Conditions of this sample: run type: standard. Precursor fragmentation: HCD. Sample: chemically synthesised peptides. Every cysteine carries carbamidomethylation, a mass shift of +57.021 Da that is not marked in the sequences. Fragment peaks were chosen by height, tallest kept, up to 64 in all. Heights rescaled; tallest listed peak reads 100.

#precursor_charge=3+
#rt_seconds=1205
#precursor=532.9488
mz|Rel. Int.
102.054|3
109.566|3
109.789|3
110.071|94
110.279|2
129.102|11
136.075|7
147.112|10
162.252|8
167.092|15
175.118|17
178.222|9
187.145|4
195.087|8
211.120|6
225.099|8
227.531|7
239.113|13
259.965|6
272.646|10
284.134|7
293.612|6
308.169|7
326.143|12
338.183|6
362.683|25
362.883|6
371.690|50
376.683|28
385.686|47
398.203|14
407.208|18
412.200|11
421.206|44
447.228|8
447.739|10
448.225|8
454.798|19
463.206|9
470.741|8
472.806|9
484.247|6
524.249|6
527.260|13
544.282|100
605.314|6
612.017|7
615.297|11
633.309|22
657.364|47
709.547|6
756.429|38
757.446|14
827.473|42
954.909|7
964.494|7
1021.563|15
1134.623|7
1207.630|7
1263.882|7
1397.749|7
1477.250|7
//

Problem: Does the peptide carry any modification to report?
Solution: Negative.

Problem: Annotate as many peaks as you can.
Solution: 110.071 = imm. H, 167.092 = int. GH-CO, 175.118 = y1+, 195.087 = int. GH, 211.120 = a2+, 225.099 = int. SH, 239.113 = b2+, 272.646 = y5++, 308.169 = int. HLG, 326.143 = b3+, 338.183 = int. SHL, 376.683 = b7-H2O++, 385.686 = b7++, 412.200 = b8-H2O++, 421.206 = b8++, 447.228 = y4+, 463.206 = b4+, 470.741 = b9++, 527.260 = y5-NH3+, 544.282 = y5+, 605.314 = a6+, 615.297 = b6-H2O+, 633.309 = b6+, 657.364 = y6+, 756.429 = y7+, 827.473 = y8+, 1021.563 = y10+, 1134.623 = y11+

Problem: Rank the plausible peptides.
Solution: HTSHLGHAVLPSNAR (99%)

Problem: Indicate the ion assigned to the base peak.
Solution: At m/z 544.282: y5+, corresponding to the last 5 residues (PSNAR), charge 1+.

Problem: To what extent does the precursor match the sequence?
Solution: The theoretical m/z is 532.9500, which gives an error of -2.2 ppm.